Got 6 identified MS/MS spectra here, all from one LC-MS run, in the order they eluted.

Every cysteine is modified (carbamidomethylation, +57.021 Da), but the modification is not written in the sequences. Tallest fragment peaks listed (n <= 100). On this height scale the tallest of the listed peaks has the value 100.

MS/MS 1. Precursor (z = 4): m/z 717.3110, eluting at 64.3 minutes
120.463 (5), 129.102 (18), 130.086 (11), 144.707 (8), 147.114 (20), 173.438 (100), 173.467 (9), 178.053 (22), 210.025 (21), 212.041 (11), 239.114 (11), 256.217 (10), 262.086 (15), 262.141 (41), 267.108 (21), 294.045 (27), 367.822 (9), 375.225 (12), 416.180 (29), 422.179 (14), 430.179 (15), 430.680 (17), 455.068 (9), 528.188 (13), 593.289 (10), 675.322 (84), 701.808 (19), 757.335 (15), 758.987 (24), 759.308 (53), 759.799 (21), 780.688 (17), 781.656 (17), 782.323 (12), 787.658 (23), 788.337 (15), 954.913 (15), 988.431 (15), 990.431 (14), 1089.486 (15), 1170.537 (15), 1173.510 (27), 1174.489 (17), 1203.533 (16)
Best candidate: HENM[Oxidation]PPHVEADEDIRDEQDSMLDK
Reliability: 90%
Modified residues: oxidation on M4 | Intensity explained: 37%
Fragment annotation:
| m/z | ion |
|---|---|
| 129.102 | y1-H2O |
| 130.086 | y1-NH3 |
| 147.114 | y1 |
| 239.114 | a2 |
| 262.141 | y2 |
| 267.108 | b2 |
| 375.225 | y3 |
| 430.179 | b7^2+ |
| 528.188 | b4 |
| 675.322 | y11^2+ |
| 759.308 | b13^2+ |
| 787.658 | b20^3+ |
| 954.913 | y16^2+ |

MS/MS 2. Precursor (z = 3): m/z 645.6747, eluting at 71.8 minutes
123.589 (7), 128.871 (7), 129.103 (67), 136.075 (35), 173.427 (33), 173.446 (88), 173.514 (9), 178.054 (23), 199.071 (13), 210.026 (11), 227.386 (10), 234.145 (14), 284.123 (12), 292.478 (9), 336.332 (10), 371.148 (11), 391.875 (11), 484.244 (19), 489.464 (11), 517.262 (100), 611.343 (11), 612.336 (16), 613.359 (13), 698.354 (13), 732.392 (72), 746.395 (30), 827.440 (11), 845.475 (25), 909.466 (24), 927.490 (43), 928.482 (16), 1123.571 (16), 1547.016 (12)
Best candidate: ESVKPSLADYLSKPGESK
Reliability: 90%
Modified residues: none | Intensity explained: 59% | Species: Mus musculus
Fragment annotation:
| m/z | ion |
|---|---|
| 129.103 | y1-H2O |
| 136.075 | imm Y |
| 199.071 | b2-H2O |
| 234.145 | y2 |
| 284.123 | internal-PGE |
| 484.244 | internal-PSLAD |
| 517.262 | y5 |
| 732.392 | y7 |
| 746.395 | y14^2+ |
| 845.475 | y8 |
| 909.466 | b9-H2O |
| 927.490 | b9 |
| 1123.571 | y10 |

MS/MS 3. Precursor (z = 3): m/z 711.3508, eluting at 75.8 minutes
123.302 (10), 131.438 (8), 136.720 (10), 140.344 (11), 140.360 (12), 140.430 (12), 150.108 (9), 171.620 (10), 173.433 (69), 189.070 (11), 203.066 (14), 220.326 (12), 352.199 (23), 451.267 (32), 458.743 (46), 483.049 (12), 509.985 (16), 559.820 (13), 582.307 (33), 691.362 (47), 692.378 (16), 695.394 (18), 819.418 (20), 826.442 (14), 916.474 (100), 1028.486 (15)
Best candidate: LTHVMLMDSSTPQSEGGTIK
Reliability: 90%
Modified residues: none | Intensity explained: 61% | Species: Mus musculus
Fragment annotation:
| m/z | ion |
|---|---|
| 203.066 | internal-DS |
| 352.199 | b3 |
| 451.267 | b4 |
| 458.743 | y9^2+ |
| 582.307 | b5 |
| 691.362 | y7 |
| 695.394 | b6 |
| 819.418 | y8 |
| 826.442 | b7 |
| 916.474 | y9 |
| 1028.486 | b9 |

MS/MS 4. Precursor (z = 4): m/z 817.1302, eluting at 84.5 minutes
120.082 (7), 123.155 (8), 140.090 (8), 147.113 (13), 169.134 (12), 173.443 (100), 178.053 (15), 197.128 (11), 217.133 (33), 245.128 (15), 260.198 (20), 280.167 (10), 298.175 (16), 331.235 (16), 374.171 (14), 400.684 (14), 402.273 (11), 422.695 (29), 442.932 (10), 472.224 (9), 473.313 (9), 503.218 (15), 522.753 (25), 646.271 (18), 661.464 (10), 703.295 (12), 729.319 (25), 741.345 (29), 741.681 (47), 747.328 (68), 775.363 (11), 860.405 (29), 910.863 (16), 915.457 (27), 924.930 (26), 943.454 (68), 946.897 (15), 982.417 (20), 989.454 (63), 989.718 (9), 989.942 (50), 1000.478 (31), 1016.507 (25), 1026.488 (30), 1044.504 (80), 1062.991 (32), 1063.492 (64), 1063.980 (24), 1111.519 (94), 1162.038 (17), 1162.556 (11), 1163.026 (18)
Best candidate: SSGREETPVTPFEESTEEEREQEEAAALK
Reliability: 99%
Modified residues: none | Intensity explained: 73% | Species: Mus musculus
Fragment annotation:
| m/z | ion |
|---|---|
| 120.082 | imm F |
| 147.113 | y1 |
| 169.134 | internal-PV-CO |
| 197.128 | internal-PV |
| 217.133 | internal-PF-CO |
| 245.128 | internal-PF |
| 260.198 | y2 |
| 280.167 | internal-TPV-H2O |
| 298.175 | internal-TPV |
| 331.235 | y3 |
| 374.171 | b7^2+ |
| 402.273 | y4 |
| 422.695 | b8^2+ |
| 472.224 | b9^2+ |
| 473.313 | y5 |
| 503.218 | internal-PFEE |
| 522.753 | b10^2+ |
| 646.271 | b6 |
| 729.319 | b7-H2O |
| 741.345 | y19^3+ |
| 741.681 | y19^3+ 13C |
| 747.328 | b7 |
| 860.405 | y15^2+ |
| 915.457 | a9 |
| 924.930 | y16^2+ |
| 943.454 | b9 |
| 989.454 | y17^2+ |
| 1016.507 | a10 |
| 1026.488 | b10-H2O |
| 1044.504 | b10 |
| 1062.991 | y18^2+ |
| 1063.492 | y18^2+ 13C |
| 1111.519 | y19^2+ |
| 1162.038 | y20^2+ |

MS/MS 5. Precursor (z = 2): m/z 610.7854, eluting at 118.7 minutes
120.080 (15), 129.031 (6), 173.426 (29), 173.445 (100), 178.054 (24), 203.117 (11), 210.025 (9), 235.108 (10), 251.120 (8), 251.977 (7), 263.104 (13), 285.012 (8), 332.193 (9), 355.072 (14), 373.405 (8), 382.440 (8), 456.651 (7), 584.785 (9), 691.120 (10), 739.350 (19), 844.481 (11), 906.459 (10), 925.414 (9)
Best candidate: [Gln->pyro-Glu]-QAIGEMFEGQK
Reliability: 90%
Modified residues: cyclisation to pyroglutamate on the N-terminus | Intensity explained: 15% | Species: Mus musculus
Fragment annotation:
| m/z | ion |
|---|---|
| 120.080 | imm F |
| 332.193 | y3 |
| 739.350 | y6 |
| 925.414 | y8 |

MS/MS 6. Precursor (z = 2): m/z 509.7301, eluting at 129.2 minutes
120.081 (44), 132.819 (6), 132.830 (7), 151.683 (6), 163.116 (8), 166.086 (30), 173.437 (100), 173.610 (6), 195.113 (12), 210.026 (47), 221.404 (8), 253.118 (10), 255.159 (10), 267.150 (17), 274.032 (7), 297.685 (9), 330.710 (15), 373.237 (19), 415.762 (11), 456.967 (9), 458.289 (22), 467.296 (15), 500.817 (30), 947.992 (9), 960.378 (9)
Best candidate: FFEENVSF
Reliability: 90%
Modified residues: none | Intensity explained: 22% | Species: Mus musculus
Fragment annotation:
| m/z | ion |
|---|---|
| 120.081 | imm F |
| 166.086 | y1 |
| 253.118 | y2 |
| 267.150 | a2 |

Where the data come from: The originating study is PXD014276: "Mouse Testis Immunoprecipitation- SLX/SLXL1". Sample species: Mus musculus. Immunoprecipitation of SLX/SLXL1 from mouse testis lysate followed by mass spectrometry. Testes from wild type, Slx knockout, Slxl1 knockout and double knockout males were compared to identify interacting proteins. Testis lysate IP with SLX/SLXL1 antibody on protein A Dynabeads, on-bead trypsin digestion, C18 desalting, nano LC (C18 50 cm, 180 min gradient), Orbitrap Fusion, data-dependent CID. The proteins had been digested by trypsin. Fragment ions were generated by HCD.